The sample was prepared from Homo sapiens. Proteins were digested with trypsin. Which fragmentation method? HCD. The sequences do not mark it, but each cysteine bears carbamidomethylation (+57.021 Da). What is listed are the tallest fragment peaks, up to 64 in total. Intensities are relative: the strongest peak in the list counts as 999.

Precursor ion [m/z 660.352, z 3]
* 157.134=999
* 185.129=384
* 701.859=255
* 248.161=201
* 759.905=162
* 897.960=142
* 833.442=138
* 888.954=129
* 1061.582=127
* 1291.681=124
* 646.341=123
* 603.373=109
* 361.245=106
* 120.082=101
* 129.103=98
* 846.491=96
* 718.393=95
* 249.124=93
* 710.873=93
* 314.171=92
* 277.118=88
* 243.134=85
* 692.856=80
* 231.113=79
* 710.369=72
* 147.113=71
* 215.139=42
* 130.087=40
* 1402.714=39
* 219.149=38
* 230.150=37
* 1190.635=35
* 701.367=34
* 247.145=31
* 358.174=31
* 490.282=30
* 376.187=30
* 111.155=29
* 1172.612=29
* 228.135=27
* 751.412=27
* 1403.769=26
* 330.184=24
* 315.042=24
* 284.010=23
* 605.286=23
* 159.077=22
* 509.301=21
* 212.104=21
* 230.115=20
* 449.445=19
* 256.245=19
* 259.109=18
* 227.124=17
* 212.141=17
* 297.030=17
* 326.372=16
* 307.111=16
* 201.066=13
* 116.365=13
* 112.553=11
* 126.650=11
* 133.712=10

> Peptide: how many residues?
Peptide length = 17 residues.

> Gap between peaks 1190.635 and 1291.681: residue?
Subtraction gives 101.046, which matches the residue mass of threonine (T) (101.048).

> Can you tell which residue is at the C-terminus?
Lysine, K.

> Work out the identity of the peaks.
120.082: Imm-F; 129.103: y1-18; 130.087: y1-17; 147.113: y1; 157.134: a2; 185.129: b2; 212.104: internal-QT-18; 215.139: internal-IT; 219.149: internal-FV-28; 228.135: internal-VQ; 230.115: internal-QT; 230.150: y2-18; 243.134: internal-LE; 247.145: internal-FV; 248.161: y2; 249.124: internal-EF-28; 259.109: internal-EF-18; 277.118: internal-EF; 314.171: b3; 358.174: internal-EFV-18; 361.245: y3; 376.187: internal-EFV; 490.282: y4; 603.373: y5; 646.341: y11^2; 701.367: y6-17; 701.859: y12-17^2; 710.369: y12^2; 710.873: y12^2 13C; 718.393: y6; 759.905: y13^2; 833.442: y14^2; 846.491: y7; 888.954: y15-18^2; 897.960: y15^2; 1061.582: y9; 1172.612: y10-18; 1190.635: y10; 1291.681: y11; 1402.714: y12-17

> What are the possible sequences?
  ALEFVQTESQKDLEITK | almost certain, 99%

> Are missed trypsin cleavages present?
1, C-terminal to K11.

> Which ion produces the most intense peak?
At m/z 157.134 the ion is a2, which denotes the first 2 residues (AL), charge 1+, minus CO.